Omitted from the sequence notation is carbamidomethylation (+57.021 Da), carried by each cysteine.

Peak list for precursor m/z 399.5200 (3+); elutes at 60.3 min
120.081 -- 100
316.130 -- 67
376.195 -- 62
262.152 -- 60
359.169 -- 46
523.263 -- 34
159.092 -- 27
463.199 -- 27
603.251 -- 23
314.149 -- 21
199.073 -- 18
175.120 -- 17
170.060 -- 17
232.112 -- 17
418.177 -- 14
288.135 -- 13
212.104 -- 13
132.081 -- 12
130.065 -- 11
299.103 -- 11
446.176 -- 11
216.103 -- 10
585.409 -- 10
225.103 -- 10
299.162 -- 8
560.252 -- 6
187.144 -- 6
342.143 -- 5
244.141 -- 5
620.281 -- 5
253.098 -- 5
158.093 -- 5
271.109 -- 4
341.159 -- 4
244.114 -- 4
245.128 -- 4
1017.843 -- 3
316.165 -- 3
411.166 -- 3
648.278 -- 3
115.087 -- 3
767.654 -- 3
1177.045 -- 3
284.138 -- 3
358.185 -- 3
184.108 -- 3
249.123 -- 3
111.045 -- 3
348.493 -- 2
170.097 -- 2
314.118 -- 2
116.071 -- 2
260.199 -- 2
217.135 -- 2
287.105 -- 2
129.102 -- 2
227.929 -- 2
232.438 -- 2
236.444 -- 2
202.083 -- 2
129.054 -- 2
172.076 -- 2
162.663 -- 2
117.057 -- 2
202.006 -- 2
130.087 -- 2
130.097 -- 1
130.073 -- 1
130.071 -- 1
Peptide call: WEFPNFNSR (confident)
Explained intensity: 63%
Cleavages seen: 7 of 8
Measured neutral mass: 1195.538 Da
Assignments:
y1 175.120
y2 262.152
y3 376.195
y4 523.263
b2 316.130
b3 463.199
b4 560.252
y1-NH3 158.093
y2-H2O 244.141
y2-NH3 245.128
y3-H2O 358.185
y3-NH3 359.169
y5-NH3 620.281
a2 288.135
int PN-CO 184.108
int NS 202.083
int PN 212.104
imm(F) 120.081
imm(W) 159.092

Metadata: This one is from Homo sapiens. Cleavage enzyme: trypsin. Fragmentation mode: HCD.